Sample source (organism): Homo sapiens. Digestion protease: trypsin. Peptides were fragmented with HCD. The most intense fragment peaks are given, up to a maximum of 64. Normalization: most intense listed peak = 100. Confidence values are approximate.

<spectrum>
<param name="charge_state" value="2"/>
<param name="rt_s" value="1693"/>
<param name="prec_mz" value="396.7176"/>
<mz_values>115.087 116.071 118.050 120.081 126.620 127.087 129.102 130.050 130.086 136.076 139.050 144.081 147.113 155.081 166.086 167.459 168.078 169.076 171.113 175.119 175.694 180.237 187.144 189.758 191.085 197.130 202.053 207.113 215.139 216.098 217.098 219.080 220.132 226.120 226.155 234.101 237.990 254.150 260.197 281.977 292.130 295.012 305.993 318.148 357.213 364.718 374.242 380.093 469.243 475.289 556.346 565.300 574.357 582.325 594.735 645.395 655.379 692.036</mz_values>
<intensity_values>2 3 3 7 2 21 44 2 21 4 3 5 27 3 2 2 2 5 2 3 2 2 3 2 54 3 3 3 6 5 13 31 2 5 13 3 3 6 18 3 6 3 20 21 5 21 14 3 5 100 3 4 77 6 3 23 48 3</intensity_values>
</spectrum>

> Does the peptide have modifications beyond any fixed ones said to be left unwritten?
Yes. Present: oxidation on M1.

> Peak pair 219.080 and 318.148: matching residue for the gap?
Measured gap 99.068 versus residue mass 99.068: a match to valine (V).

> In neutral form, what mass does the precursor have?
Neutral mass: 791.421 Da; formula: (m/z − 1.00728) × 2.

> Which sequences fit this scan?
1. M(+15.99)AVTNLK: 99%

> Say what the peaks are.
475.289 -> y4, 574.357 -> y5, 191.085 -> a2, 129.102 -> y1-H2O, 219.080 -> b2, 147.113 -> y1, 645.395 -> y6, 364.718 -> precursor-CH4SO++, 318.148 -> b3, 130.086 -> y1-NH3, 260.197 -> y2, 374.242 -> y3, 582.325 -> b6-CH4SO, 254.150 -> b3-CH4SO, 469.243 -> b5-CH4SO, 357.213 -> y3-NH3, 216.098 -> TN internal, 556.346 -> y5-H2O, 155.081 -> b2-CH4SO, 171.113 -> AV internal

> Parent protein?
Exocyst complex component 2 (EXOC2, Q96KP1), residues 185 to 191.